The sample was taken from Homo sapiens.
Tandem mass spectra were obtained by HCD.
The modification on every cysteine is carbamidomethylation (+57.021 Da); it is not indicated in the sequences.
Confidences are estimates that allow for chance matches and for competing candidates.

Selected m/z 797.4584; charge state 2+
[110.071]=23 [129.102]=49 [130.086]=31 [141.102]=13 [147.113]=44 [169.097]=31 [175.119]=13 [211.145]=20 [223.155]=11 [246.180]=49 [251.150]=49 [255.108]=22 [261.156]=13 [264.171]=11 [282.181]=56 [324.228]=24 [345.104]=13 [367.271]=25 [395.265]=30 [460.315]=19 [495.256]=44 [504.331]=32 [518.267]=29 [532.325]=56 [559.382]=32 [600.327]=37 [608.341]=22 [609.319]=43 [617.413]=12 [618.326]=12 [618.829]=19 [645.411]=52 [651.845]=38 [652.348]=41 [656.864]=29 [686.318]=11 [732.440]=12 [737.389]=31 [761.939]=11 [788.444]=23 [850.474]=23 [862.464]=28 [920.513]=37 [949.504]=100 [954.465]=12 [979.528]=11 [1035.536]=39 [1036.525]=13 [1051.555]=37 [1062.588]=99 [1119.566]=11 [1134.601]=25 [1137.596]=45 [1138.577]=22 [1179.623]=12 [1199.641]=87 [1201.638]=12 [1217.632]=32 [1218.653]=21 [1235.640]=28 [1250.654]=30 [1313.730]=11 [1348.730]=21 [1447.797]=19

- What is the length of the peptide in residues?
  Peptide length = 15 residues.

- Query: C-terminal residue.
  It is lysine (K).

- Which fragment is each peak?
  H immonium	110.07
y1-H2O	129.10
y1-NH3	130.09
a2	141.10
y1	147.11
b2	169.10
internal PI	211.15
internal LH-CO	223.16
y2	246.18
internal LH	251.15
b3-H2O	264.17
b3	282.18
internal PIL	324.23
a4	367.27
b4	395.27
y4	460.32
a5	504.33
b10++	518.27
b5	532.33
y5	559.38
y11++	600.33
b12-H2O++	609.32
a6	617.41
b12++	618.33
b6	645.41
y12++	656.86
b7	732.44
y14++	761.94
precursor-H2O++	788.44
y8	862.46
b9	920.51
y9	949.50
b10	1035.54
y10	1062.59
b11	1134.60
y11	1199.64
b12-H2O	1217.63
b12	1235.64
b13	1348.73
b14	1447.80

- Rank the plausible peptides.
  1) APILHLSGMDVTIVK: 99%

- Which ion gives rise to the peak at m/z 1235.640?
  The identity of the m/z 1235.640 peak is b12: the first 12 residues (APILHLSGMDVT), charge 1+.

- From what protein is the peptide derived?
  Acylglycerol kinase, mitochondrial (AGK, Q53H12), residues 85 to 99.

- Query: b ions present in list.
  b2, b3, b4, b5, b6, b7, b9, b10, b11, b12, b13 and b14.

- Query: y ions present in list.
  y1, y2, y4, y5, y8, y9, y10, y11, y12 and y14.